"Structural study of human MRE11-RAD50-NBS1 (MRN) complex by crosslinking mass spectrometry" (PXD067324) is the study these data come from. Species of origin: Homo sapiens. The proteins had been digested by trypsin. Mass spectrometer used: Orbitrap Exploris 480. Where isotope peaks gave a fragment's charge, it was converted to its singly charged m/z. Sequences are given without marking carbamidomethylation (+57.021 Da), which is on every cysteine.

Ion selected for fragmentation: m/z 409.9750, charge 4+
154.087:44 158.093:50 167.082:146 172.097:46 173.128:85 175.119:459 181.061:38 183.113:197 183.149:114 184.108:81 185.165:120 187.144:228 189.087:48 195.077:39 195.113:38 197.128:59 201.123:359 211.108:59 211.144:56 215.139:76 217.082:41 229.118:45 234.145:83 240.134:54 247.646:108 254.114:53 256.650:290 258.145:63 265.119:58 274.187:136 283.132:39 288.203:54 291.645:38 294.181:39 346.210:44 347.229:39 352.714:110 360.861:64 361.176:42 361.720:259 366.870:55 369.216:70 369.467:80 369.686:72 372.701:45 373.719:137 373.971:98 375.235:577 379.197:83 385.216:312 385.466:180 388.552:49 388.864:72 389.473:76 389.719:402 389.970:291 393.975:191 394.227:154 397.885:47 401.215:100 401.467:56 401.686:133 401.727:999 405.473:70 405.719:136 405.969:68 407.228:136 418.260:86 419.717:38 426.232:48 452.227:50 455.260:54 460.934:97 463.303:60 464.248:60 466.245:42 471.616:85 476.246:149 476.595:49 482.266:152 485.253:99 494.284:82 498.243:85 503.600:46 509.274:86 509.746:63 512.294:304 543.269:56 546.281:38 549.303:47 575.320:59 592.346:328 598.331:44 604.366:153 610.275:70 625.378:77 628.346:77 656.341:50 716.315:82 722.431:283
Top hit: KM(+15.99)NM(+15.99)HKIPLHTVR
Confidence: 98%
Modifications: oxidation on M2 and oxidation on M4
Calculated mass: 1635.8701 Da
Bonds covered: 8 of 12
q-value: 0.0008
Protein: Double-strand break repair protein MRE11 (MRE11, P49959)
Organism: Homo sapiens
Precursor neutral mass: 1635.871 Da
Residues whose order the peaks leave open: M2-K6
Assignments: 158.093 y1-NH3; 175.119 y1; 247.646 y4-H2O++; 256.650 y4++; 274.187 y2; 352.714 y6-H2O++; 361.720 y6++; 375.235 y3; 393.975 precursor-CH4SO++++; 394.227 precursor-CH4SO++++ 13C; 401.686 b6++; 405.473 precursor-H2O++++; 405.719 precursor-NH3++++; 405.969 precursor-NH3++++ 13C; 418.260 y7++; 494.284 y4-H2O; 498.243 b8-NH3++; 503.600 y12+++; 512.294 y4; 610.275 b5-CH4SO; 625.378 y5; 722.431 y6